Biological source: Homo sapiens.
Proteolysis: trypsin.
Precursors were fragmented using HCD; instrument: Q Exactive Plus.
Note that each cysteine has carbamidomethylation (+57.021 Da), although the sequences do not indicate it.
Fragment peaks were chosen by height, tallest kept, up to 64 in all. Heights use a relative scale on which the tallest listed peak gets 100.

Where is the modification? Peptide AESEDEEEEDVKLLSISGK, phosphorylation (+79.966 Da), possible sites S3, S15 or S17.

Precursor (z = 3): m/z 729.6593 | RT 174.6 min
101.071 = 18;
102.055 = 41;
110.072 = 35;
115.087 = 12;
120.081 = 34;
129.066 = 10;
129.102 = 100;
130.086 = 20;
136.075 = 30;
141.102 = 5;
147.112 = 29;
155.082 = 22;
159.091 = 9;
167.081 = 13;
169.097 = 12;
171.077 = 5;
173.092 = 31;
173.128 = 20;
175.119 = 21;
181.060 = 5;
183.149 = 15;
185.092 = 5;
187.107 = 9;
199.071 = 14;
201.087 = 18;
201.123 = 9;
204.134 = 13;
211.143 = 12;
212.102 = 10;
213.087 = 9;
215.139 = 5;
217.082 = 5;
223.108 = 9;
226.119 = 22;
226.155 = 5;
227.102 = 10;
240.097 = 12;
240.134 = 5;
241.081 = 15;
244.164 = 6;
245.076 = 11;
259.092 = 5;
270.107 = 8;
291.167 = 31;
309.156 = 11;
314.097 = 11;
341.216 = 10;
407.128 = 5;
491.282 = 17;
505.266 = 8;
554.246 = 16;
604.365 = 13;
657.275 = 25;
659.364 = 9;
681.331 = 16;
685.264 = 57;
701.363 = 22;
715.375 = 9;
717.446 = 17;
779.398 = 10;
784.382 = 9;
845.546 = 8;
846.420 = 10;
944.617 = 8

Result: site S3, AES[+79.9663]EDEEEEDVKLLSISGK. y5+ at 491.282, y6+ at 604.365 and y7+ at 717.446 can be matched with the modification on S3, but not with it on S15. Agreement with y3+ at 291.167, y5+ at 491.282 and y7+ at 717.446 is found for S3 but not for S17.

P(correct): 99%
Explained peaks: imm(E) = 102.055, y1-H2O+ = 129.102, y1-NH3+ = 130.086, y1+ = 147.112, a2+ = 173.092, y2-NH3+ = 187.107, b2+ = 201.087, y2+ = 204.134, b3-H3PO4+ = 270.107, y3+ = 291.167, y5+ = 491.282, y6+ = 604.365, y12++ = 659.364, y13-NH3++ = 715.375, y7+ = 717.446, y14-H2O++ = 779.398, y8+ = 845.546, y9+ = 944.617